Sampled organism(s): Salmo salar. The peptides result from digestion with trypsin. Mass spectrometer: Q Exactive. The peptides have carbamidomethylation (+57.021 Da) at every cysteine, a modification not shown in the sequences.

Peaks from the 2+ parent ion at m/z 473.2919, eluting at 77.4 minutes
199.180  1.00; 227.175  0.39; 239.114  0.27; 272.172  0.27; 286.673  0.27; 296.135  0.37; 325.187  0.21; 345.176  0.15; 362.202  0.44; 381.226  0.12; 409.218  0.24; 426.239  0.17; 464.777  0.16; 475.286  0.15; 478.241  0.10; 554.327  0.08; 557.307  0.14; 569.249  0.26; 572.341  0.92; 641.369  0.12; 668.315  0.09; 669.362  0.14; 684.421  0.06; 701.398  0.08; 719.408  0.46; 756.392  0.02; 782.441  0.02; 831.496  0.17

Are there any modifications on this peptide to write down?
No, nothing to report.

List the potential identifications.
LLFPINTK
Match probability: 99%
Not ruled out: none

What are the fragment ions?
{"362.202": "y3+", "475.286": "y4+", "572.341": "y5+", "286.673": "y5++", "719.408": "y6+", "227.175": "b2+", "345.176": "y3-NH3+", "554.327": "y5-H2O+", "701.398": "y6-H2O+", "782.441": "b7-NH3+", "199.180": "a2+", "464.777": "precursor-NH3++", "325.187": "int(PIN)"}